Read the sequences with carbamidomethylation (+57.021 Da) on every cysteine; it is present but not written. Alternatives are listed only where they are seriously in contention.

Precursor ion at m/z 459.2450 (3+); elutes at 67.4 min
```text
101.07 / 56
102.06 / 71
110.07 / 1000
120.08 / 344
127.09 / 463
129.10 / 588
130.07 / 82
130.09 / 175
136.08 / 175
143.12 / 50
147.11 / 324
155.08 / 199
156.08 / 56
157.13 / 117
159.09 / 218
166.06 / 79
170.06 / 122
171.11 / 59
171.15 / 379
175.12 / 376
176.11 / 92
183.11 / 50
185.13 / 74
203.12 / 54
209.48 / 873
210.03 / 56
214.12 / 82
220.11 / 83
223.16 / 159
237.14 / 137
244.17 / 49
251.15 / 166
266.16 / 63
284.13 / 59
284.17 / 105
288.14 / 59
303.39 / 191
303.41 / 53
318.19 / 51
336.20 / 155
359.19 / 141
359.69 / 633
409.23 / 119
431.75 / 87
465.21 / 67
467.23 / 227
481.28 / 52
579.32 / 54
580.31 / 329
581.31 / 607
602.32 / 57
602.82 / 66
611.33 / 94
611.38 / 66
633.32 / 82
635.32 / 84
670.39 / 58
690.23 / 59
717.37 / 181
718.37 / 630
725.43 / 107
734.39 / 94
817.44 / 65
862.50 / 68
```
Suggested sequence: GPEMVHNTLLHK [firm]
Mods: none
Chemical formula: C60H98N18O17S
Error: +3.9 ppm
Share of listed intensity explained: 31%
From protein: Large ribosomal subunit protein uL16m (mRpL16, O46082)
Location: 86-97
Order not fixed by the main ion series: G1-P2, T8-L10
What each peak is: 110.07 (immonium H) | 129.10 (y(1)-H2O) | 127.09 (a(2)) | 147.11 (y(1)) | 155.08 (b(2)) | 130.09 (y(1)-NH3) | 725.43 (y(6)) | 284.17 (y(2)) | 611.33 (y(10)++) | 431.75 (y(7)++) | 102.06 (immonium E) | 862.50 (y(7)) | 602.82 (y(10)-NH3++) | 611.38 (y(5)) | 266.16 (y(2)-H2O) | 284.13 (b(3)) | 602.32 (y(10)-H2O++) | 481.28 (y(8)++)

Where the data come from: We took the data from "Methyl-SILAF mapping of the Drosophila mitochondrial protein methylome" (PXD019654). The origin of the sample is Drosophila melanogaster. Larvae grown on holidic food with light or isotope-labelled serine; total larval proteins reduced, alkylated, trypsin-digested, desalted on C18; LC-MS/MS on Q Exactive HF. Proteins were proteolysed with trypsin. Ions fragmented via HCD.